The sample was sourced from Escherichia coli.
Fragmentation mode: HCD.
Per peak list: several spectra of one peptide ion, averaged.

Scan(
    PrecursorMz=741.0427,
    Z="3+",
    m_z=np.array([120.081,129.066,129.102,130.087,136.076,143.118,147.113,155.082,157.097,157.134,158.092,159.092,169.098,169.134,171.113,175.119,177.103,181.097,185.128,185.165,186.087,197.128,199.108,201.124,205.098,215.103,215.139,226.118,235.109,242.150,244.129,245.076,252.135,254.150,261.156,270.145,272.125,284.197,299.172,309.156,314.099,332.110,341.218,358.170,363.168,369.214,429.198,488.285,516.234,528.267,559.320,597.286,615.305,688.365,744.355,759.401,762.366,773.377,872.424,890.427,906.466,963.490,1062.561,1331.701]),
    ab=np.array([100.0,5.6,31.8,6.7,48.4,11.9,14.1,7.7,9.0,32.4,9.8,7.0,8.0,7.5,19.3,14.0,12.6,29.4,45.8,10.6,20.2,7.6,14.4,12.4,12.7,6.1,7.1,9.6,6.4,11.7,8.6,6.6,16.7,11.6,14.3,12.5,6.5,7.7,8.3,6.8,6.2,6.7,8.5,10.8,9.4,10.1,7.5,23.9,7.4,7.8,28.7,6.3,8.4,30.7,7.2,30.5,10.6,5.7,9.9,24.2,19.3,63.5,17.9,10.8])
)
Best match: LAVDESFQPTAVGFAEALNNK
Reliability: 99%
PTMs: none
Theoretical neutral mass: 2220.1063 Da
Matched intensity: 77%
Bonds covered: 15 of 20
Protein match: Acid stress chaperone HdeA (hdeA, P0AES9)
Residues: 43-63
Residues the ladder does not order: L1-A2, D4-E5, P9-A11, L18-N19
Annotation: 147.113 -> y1+; 261.156 -> y2+; 488.285 -> y4+; 559.320 -> y5+; 688.365 -> y6+; 759.401 -> y7+; 906.466 -> y8+; 963.490 -> y9+; 1062.561 -> y10+; 1331.701 -> y13+; 185.128 -> b2+; 284.197 -> b3+; 528.267 -> b5+; 615.305 -> b6+; 762.366 -> b7+; 890.427 -> b8+; 129.102 -> y1-H2O+; 130.087 -> y1-NH3+; 244.129 -> y2-NH3+; 358.170 -> y3-NH3+; 597.286 -> b6-H2O+; 744.355 -> b7-H2O+; 157.134 -> a2+; 143.118 -> internal AV-CO; 157.097 -> internal VG; 171.113 -> internal AV; 177.103 -> internal GF-CO; 181.097 -> internal PT-H2O; 199.108 -> internal PT; 205.098 -> internal GF; 215.103 -> internal VD; 226.118 -> internal QP; 235.109 -> internal SF; 245.076 -> internal DE; 252.135 -> internal PTA-H2O; 270.145 -> internal PTA; 272.125 -> internal AEA; 299.172 -> internal ALN; 314.099 -> internal DES-H2O; 332.110 -> internal DES; 363.168 -> internal SFQ; 369.214 -> internal PTAV; 120.081 -> immonium F